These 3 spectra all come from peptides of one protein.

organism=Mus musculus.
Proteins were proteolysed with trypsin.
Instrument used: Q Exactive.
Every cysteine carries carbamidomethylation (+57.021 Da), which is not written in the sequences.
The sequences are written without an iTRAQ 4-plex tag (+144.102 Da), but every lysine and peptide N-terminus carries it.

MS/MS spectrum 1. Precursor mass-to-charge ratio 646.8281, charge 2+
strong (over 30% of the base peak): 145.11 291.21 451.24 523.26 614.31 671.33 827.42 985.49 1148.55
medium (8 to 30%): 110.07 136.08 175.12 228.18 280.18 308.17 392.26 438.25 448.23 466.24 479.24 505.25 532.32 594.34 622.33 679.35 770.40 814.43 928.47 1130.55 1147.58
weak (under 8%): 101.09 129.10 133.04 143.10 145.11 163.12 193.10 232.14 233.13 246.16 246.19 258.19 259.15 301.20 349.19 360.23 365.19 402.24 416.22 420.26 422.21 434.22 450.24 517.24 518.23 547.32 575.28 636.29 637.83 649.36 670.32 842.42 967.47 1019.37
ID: YGTGVGYCK (0.99)
Fragment assignments: Imm-C(cam) 133.04; Imm-Y 136.08; whole tag 145.11; a1 280.18; y1 291.21; b1 308.17; b2 365.19; y2-17 434.22; a3 438.25; b3-18 448.23; y2 451.24; b3 466.24; b4-18 505.25; b4 523.26; a5 594.34; y3 614.31; b5 622.33; precursor-18(2+) 637.83; y4 671.33; b6 679.35; y5 770.40; y6 827.42; b7 842.42; y7 928.47; y8-18 967.47; y8 985.49

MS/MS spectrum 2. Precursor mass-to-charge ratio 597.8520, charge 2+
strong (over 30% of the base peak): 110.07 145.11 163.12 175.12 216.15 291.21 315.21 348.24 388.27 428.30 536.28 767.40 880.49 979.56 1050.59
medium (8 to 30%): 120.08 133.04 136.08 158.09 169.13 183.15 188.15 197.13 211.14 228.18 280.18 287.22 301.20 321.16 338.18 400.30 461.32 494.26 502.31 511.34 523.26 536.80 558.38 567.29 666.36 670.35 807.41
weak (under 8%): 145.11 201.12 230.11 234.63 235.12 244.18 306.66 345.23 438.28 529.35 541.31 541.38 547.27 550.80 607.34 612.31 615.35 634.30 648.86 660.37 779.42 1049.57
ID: AVLTVTQYR (0.99)
Fragment assignments: Imm-Y 136.08; whole tag 145.11; y1-17 158.09; y1 175.12; a1 188.15; internal TV 201.12; b1 216.15; internal TQ 230.11; a2 287.22; b2 315.21; y2-17 321.16; y2 338.18; a3 400.30; b3 428.30; b4-18 511.34; b4 529.35; y4 567.29; y5 666.36; y6 767.40; y7 880.49; y8 979.56

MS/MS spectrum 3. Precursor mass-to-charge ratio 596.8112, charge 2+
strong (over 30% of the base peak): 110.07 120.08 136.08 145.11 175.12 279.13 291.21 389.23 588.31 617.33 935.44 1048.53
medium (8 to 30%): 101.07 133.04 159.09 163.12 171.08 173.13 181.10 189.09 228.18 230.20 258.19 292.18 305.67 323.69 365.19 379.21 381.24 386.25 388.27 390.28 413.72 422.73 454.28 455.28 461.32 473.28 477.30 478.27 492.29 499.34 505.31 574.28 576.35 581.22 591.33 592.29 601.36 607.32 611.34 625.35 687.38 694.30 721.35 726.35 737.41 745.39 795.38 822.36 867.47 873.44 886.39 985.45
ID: ILQIMCDR (0.90)
Fragment assignments: Imm-Q 101.07; Imm-C(cam) 133.04; whole tag 145.11; y1 175.12; a1 230.20; b1 258.19; b3 499.34; y4 581.22; precursor-17(2+) 588.31; y5 694.30; y6 822.36; y7 935.44

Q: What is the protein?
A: Acyl-CoA dehydrogenase family member 11 (Acad11, Q80XL6).

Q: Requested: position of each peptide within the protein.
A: AVLTVTQYR (40-48), YGTGVGYCK (167-175), ILQIMCDR (645-652).

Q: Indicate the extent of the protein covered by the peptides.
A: 26/779 residues (3%).